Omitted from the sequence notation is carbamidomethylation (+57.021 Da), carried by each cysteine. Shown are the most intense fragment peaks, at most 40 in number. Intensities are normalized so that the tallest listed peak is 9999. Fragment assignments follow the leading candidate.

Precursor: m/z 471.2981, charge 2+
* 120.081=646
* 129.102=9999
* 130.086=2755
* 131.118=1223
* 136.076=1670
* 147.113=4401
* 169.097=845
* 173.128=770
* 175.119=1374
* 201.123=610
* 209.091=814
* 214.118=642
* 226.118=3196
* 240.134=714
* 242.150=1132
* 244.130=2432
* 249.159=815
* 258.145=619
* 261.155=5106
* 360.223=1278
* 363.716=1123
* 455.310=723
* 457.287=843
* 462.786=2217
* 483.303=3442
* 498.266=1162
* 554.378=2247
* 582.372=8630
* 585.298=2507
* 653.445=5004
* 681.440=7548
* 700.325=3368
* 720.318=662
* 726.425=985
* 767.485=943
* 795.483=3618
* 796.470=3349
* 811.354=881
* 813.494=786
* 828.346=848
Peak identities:
mz,ion
129.102,y1-H2O
582.372,b6
681.440,b7
261.155,y2
653.445,a7
147.113,y1
795.483,b8
483.303,b5
130.086,y1-NH3
244.130,y2-NH3
554.378,a6
462.786,p-NH3²⁺
360.223,y3
767.485,a8
455.310,a5
214.118,int(VN)
Sequence: RAVGVVVNK
Confidence in the match: high, 99%
Modified residues: none
Molecular formula: C41H76N14O11
Precursor mass error: -0.2 ppm
Protein match: Large ribosomal subunit protein eL21 (RPL21, A0A2B4RTB4)
Protein positions: 70-78

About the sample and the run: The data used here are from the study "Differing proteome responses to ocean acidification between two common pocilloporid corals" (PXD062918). Source organism: Stylophora pistillata. The sample: material: whole body tissue; treatment: seawater pCO2 ~940 ppm; time: 62 days; medium: seawater at 28 C; method: Q Exactive HF, label-free. enzyme=trypsin. MS/MS fragmentation: HCD.